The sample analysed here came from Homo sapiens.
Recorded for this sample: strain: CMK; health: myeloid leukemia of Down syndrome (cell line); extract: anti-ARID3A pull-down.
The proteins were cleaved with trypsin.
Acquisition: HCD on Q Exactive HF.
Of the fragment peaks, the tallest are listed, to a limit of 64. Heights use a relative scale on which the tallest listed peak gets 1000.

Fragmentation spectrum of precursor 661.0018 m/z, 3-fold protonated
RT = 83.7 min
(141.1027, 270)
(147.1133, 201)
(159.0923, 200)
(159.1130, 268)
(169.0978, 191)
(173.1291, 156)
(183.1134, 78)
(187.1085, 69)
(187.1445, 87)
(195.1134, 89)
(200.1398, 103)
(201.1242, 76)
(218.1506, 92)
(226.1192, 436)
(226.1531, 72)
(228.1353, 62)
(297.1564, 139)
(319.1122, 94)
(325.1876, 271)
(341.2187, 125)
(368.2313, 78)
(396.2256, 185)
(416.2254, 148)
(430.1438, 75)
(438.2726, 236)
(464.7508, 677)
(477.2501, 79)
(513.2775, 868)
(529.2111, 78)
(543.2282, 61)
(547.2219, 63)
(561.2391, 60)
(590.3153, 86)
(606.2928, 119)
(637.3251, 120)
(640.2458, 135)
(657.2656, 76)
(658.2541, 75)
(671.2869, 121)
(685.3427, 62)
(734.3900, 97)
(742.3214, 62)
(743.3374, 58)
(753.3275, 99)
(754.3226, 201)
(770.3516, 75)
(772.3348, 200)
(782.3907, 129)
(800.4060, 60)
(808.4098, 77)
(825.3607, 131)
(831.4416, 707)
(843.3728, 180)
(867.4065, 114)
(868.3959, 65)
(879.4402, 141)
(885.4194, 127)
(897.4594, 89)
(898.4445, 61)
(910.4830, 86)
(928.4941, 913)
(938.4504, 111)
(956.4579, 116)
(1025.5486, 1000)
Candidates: {"VAGINAC[Carbamidomethyl]GRGPFSEISAFK": "moderate"}
Neutral mass: 1979.984 Da
Fragment assignments: y1 at 147.1133; y3 2+ at 183.1134; a3 at 200.1398; b3 at 228.1353; b4 at 341.2187; y8 2+ at 464.7508; y9 2+ at 513.2775; b8 at 743.3374; y8-H2O at 910.4830; y8 at 928.4941; b10-H2O at 938.4504; b10 at 956.4579; y9 at 1025.5486